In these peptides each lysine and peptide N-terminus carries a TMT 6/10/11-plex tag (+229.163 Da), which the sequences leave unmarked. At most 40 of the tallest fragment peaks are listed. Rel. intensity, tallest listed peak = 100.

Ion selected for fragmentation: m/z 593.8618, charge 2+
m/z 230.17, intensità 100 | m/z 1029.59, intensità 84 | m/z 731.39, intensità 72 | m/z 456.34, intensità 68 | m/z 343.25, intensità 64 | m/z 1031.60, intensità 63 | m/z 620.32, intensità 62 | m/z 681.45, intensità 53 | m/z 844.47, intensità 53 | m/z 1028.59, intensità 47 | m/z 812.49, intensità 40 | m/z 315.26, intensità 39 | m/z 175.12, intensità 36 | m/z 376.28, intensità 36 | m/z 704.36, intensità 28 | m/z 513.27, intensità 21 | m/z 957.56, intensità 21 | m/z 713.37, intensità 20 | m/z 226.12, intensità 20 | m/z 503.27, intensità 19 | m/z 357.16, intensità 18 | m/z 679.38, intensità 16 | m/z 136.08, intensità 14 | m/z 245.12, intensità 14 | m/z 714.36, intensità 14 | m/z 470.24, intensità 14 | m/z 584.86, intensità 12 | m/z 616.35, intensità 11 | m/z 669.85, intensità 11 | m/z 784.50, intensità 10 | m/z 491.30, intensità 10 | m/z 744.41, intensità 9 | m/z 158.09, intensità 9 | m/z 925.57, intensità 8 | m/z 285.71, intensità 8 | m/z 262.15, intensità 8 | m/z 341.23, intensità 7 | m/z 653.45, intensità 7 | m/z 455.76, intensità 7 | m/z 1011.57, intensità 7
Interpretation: ILPQMISR
Estimated confidence: 0.99
PTMs: only the fixed ones
Molecular formula: C50[13C]4H96N13[15N]O13S
Monoisotopic mass: 1185.7107 Da
Precursor error: -1.4 ppm
Intensity explained: 57%
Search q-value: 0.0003
Order not shown by the fragments: P3-Q4
Fragment ions: 158.09: y1-NH3; 175.12: y1; 226.12: int PQ; 230.17: cleaved tag; 245.12: y2-NH3; 262.15: y2; 315.26: a1; 343.25: b1; 357.16: int PQM; 456.34: b2; 470.24: int LPQM; 584.86: p-H2O++; 653.45: a4; 681.45: b4; 714.36: y6-NH3; 731.39: y6; 784.50: a5; 812.49: b5; 844.47: y7; 925.57: b6

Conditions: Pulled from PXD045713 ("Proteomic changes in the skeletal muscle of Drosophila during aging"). The sample analysed here came from Drosophila melanogaster. Sample conditions: run type: fraction series; strain: w1118; material: thorax (skeletal muscle), male; mixed conditions: age 1 week and 8 weeks; fraction: 13. Cleavage enzyme: trypsin. The instrument in this experiment was Orbitrap Fusion; ions were fragmented by HCD.